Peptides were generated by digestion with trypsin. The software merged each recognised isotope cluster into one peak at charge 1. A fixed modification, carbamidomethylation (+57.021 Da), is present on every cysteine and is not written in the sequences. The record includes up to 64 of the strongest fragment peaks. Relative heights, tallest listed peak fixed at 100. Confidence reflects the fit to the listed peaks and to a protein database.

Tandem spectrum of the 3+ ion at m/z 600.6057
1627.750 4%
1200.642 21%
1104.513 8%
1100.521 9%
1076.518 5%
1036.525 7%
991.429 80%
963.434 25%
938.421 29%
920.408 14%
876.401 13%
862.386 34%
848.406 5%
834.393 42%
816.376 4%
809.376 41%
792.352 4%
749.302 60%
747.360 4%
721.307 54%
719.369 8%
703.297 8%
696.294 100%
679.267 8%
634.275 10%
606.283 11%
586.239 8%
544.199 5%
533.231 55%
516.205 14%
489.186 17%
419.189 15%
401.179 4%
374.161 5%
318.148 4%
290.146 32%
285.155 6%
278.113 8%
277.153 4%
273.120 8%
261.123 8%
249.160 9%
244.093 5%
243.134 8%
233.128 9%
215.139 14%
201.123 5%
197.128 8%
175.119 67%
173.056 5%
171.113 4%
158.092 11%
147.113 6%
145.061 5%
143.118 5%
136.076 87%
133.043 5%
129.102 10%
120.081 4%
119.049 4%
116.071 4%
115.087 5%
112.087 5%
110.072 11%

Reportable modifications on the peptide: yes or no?
No modification to report.

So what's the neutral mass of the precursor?
Applying (m/z − 1.00728) × 3 yields 1798.795 Da.

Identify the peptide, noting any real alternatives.
#1 DGCRPYIEIYNEDR 0.99

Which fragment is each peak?
y1 +R 175.119
y2 +D 290.146
y3 +E 419.189
y4 +N 533.231
y5 +Y 696.294
y6 +I 809.376
y7 +E 938.421
y12 1627.750
b2 +DG 173.056
b4 +CR 489.186
b5 +P 586.239
b6 +Y 749.302
b7 +I 862.386
b8 +E 991.429
b9 +I 1104.513
y1-NH3 158.092
y2-NH3 273.120
y3-H2O 401.179
y4-NH3 516.205
y5-NH3 679.267
y6-NH3 792.352
y7-H2O 920.408
a2 145.061
a6 721.307
a7 834.393
a8 963.434
a9 1076.518
internal IE-CO 215.139
internal PY-CO 233.128
internal IE 243.134
internal NE 244.093
internal YI-CO 249.160
internal PY 261.123
internal YI 277.153
internal YN 278.113
internal GCR 374.161
R-NH3 immonium 112.087
C(cam) immonium 133.043
Y immonium 136.076

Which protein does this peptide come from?
Cyclin-G-associated kinase (LOC118262157, A0A9R0E2S4, Spodoptera frugiperda), residues 615 to 628 (not unique: other genes encoding it, 1).

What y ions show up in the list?
y1, y2, y3, y4, y5, y6, y7 and y12.